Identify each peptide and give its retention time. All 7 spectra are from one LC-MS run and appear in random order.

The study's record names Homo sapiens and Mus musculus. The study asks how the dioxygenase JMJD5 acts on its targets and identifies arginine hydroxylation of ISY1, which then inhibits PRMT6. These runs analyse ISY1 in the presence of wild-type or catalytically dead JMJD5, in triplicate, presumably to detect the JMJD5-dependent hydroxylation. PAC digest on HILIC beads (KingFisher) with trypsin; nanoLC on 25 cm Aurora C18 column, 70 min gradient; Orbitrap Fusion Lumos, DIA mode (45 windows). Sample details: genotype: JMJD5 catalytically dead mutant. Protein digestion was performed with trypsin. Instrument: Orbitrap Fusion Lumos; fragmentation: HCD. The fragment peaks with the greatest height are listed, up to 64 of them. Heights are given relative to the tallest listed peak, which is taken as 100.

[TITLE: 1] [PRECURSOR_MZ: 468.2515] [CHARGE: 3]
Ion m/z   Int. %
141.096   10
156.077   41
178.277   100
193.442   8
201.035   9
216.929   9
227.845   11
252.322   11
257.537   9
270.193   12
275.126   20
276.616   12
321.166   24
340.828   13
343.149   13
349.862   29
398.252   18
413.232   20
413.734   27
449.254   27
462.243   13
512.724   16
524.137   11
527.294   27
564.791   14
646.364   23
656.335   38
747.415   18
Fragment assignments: [(646.364, "y5"), (747.415, "y6 +T"), (270.193, "b2 +RL"), (398.252, "b3 +Q"), (527.294, "b4 +E"), (656.335, "b5 +E"), (564.791, "b9²⁺"), (462.243, "parent-H2O³⁺")]
Assignment: RLQEETSQRQK [firm, 99%]
RT (min): 6.1

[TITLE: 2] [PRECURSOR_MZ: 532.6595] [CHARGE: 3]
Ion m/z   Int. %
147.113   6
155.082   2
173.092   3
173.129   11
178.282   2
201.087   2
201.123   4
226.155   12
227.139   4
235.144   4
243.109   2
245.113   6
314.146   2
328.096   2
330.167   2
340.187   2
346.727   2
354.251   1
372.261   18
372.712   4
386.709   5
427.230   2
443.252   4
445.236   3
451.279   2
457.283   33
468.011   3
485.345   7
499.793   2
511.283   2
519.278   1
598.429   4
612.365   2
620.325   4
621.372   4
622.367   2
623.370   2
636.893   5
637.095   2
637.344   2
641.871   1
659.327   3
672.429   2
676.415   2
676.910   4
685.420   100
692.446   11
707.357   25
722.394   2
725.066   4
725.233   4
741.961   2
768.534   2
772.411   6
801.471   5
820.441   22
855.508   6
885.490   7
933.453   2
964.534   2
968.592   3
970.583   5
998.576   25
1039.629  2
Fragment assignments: [(147.113, "y1 +K"), (372.261, "y3 +PK"), (485.345, "y4 +L"), (598.429, "y5 +I"), (768.534, "y7 +GL"), (636.893, "y11²⁺"), (685.420, "y12²⁺ +P"), (457.283, "y12³⁺"), (741.961, "y13²⁺ +I"), (227.139, "b2 +(ac)-AI"), (354.251, "y3-H2O"), (676.910, "y12-NH3²⁺"), (659.327, "PGRQYG internal")]
Assignment: (ac)-AIPGRQYGLILPKK [firm, 99%]
RT (min): 36.9

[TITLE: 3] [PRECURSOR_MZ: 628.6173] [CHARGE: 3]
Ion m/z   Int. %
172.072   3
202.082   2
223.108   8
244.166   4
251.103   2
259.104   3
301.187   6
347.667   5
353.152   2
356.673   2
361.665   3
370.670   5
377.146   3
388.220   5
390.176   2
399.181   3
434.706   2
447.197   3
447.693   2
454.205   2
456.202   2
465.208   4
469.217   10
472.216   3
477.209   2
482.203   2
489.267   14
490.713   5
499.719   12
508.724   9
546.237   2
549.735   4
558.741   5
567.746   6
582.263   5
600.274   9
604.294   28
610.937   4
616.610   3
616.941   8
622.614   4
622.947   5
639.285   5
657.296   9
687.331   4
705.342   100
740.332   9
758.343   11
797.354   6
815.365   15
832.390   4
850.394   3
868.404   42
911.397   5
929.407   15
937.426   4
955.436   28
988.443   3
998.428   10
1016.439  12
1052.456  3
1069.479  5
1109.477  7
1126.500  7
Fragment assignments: [(244.166, "y2 +PK"), (301.187, "y3 +G"), (388.220, "y4 +S"), (489.267, "y5 +T"), (604.294, "y6 +D"), (705.342, "y7 +T"), (868.404, "y8 +Y"), (434.706, "y8²⁺"), (955.436, "y9 +S"), (1069.479, "y10 +N"), (1126.500, "y11 +G"), (472.216, "b4"), (600.274, "b5 +Q"), (657.296, "b6 +G"), (758.343, "b7 +T"), (815.365, "b8 +G"), (929.407, "b9 +N"), (465.208, "b9²⁺"), (1016.439, "b10 +S"), (508.724, "b10²⁺"), (687.331, "y7-H2O"), (850.394, "y8-H2O"), (937.426, "y9-H2O"), (469.217, "y9-H2O²⁺"), (1052.456, "y10-NH3"), (1109.477, "y11-NH3"), (454.205, "b4-H2O"), (582.263, "b5-H2O"), (639.285, "b6-H2O"), (740.332, "b7-H2O"), (370.670, "b7-H2O²⁺"), (797.354, "b8-H2O"), (399.181, "b8-H2O²⁺"), (911.397, "b9-H2O"), (456.202, "b9-H2O²⁺"), (998.428, "b10-H2O"), (499.719, "b10-H2O²⁺"), (988.443, "a10"), (622.614, "parent-H2O³⁺"), (622.947, "parent-NH3³⁺"), (172.072, "GN internal"), (202.082, "NS internal"), (223.108, "SY-CO internal"), (251.103, "SY internal"), (259.104, "GNS internal")]
Assignment: EGREQGTGNSYTDTSGPK [firm, 99%]
RT (min): 16.6

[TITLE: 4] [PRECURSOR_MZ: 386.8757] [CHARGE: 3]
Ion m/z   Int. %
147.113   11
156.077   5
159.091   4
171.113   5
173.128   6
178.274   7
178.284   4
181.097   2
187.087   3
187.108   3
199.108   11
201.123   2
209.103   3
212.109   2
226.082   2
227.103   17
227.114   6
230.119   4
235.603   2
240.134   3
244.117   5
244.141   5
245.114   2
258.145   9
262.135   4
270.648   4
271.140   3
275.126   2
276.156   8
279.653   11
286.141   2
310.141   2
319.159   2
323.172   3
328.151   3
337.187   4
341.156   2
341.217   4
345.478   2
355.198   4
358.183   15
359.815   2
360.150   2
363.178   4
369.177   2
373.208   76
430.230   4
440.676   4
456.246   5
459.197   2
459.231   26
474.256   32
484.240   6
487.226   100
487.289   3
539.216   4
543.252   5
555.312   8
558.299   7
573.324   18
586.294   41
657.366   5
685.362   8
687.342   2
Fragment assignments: [(147.113, "y1 +K"), (276.156, "y2 +E"), (373.208, "y3 +P"), (187.108, "y3²⁺"), (474.256, "y4 +T"), (573.324, "y5 +V"), (244.141, "b2 +SR"), (358.183, "b3 +N"), (487.226, "b4 +E"), (244.117, "b4²⁺"), (586.294, "b5 +V"), (685.362, "b6 +V"), (258.145, "y2-H2O"), (355.198, "y3-H2O"), (456.246, "y4-H2O"), (555.312, "y5-H2O"), (227.114, "b2-NH3"), (341.156, "b3-NH3"), (235.603, "b4-NH3²⁺"), (459.231, "a4"), (558.299, "a5"), (657.366, "a6"), (171.113, "TP-CO internal"), (173.128, "VT-CO internal"), (181.097, "TP-H2O internal"), (199.108, "TP internal"), (201.123, "VT internal"), (227.103, "PE internal"), (310.141, "TPE-H2O internal"), (328.151, "TPE internal")]
Assignment: SRNEVVTPEK [firm, 99%]
RT (min): 14.6

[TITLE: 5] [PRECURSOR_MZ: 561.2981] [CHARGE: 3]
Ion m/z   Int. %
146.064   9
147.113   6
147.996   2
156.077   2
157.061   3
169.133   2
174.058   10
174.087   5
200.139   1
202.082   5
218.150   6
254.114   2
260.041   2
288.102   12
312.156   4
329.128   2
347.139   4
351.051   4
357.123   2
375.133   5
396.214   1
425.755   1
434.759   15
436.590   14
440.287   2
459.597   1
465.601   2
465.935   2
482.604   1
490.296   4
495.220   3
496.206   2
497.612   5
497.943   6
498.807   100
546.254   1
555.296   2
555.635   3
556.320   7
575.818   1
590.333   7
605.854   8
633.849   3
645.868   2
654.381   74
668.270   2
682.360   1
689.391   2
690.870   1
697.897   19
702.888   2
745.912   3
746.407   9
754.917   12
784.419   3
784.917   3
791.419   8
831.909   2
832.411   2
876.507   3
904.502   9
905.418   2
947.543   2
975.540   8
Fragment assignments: [(147.113, "y1 +K"), (498.807, "y9²⁺"), (556.320, "y10²⁺ +D"), (605.854, "y11²⁺ +V"), (654.381, "y12²⁺ +P"), (436.590, "y12³⁺"), (697.897, "y13²⁺ +S"), (465.601, "y13³⁺"), (754.917, "y14²⁺ +N"), (174.058, "b1 +(ac)-M"), (288.102, "b2 +N"), (375.133, "b3 +S"), (200.139, "y3-NH3²⁺"), (490.296, "y9-NH3²⁺"), (645.868, "y12-NH3²⁺"), (745.912, "y14-H2O²⁺"), (746.407, "y14-NH3²⁺"), (357.123, "b3-H2O"), (668.270, "b6-H2O"), (146.064, "a1"), (347.139, "a3"), (555.296, "parent-H2O³⁺"), (174.087, "NS-CO internal"), (202.082, "NS internal"), (312.156, "PVD internal"), (465.935, "y13³⁺ iso1"), (555.635, "parent-H2O³⁺ iso1")]
Assignment: (ac)-MNSPVDPGARQALRK [firm, 99%]
RT (min): 28.1

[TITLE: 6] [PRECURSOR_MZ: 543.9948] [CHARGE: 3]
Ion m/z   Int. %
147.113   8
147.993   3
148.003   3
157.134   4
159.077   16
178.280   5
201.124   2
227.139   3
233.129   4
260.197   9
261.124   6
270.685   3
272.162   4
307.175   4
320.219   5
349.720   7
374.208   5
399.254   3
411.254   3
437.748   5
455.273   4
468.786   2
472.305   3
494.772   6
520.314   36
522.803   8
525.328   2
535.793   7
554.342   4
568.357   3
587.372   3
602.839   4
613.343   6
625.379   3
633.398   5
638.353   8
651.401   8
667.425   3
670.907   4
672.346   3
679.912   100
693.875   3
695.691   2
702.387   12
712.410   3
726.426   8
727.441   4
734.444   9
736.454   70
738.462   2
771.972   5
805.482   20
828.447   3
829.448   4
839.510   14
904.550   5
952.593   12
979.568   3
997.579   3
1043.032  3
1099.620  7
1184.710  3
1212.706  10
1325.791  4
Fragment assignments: [(147.113, "y1 +K"), (260.197, "y2 +I"), (520.314, "y4 +PY"), (633.398, "y5 +L"), (734.444, "y6 +T"), (805.482, "y7 +A"), (904.550, "y8 +V"), (587.372, "y10²⁺ +RI"), (651.401, "y11²⁺ +Q"), (679.912, "y12²⁺ +G"), (736.454, "y13²⁺ +I"), (771.972, "y14²⁺ +A"), (159.077, "b2 +SA"), (272.162, "b3 +I"), (613.343, "b6 +GQR"), (307.175, "b6²⁺"), (726.426, "b7 +I"), (997.579, "b10 +VAT"), (670.907, "y12-H2O²⁺"), (979.568, "b10-H2O"), (233.129, "PY-CO internal"), (261.124, "PY internal"), (374.208, "LPY internal"), (455.273, "IGQR internal")]
Assignment: SAIGQRIVATLPYIK [firm, 99%]
RT (min): 40.6

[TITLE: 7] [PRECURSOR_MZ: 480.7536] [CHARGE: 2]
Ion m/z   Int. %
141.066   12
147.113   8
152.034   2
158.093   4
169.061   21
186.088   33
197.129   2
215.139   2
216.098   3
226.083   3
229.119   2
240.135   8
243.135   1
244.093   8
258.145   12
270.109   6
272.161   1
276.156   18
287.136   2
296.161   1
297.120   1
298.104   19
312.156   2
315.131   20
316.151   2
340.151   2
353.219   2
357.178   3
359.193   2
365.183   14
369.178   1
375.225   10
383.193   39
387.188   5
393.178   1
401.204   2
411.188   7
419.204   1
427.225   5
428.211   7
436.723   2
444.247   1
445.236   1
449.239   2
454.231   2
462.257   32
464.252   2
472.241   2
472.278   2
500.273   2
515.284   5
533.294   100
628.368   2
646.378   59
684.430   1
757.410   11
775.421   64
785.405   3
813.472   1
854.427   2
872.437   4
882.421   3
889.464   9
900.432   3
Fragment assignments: [(147.113, "y1 +K"), (276.156, "y2 +E"), (375.225, "y3 +V"), (462.257, "y4 +S"), (533.294, "y5 +A"), (646.378, "y6 +L"), (775.421, "y7 +E"), (889.464, "y8 +N"), (445.236, "y8²⁺"), (186.088, "b2 +AN"), (315.131, "b3 +E"), (428.211, "b4 +L"), (258.145, "y2-H2O"), (444.247, "y4-H2O"), (515.284, "y5-H2O"), (628.368, "y6-H2O"), (757.410, "y7-H2O"), (872.437, "y8-NH3"), (436.723, "y8-NH3²⁺"), (169.061, "b2-NH3"), (297.120, "b3-H2O"), (298.104, "b3-NH3"), (411.188, "b4-NH3"), (158.093, "a2"), (287.136, "a3"), (472.241, "parent-NH3²⁺"), (215.139, "EL-CO internal"), (216.098, "NE-CO internal"), (226.083, "NE-H2O internal"), (229.119, "VE internal"), (243.135, "EL internal"), (244.093, "NE internal"), (272.161, "LAS internal"), (316.151, "SVE internal"), (357.178, "NEL internal"), (387.188, "ASVE internal"), (401.204, "ELAS internal")]
Assignment: ANELASVEK [firm, 99%]
RT (min): 21.9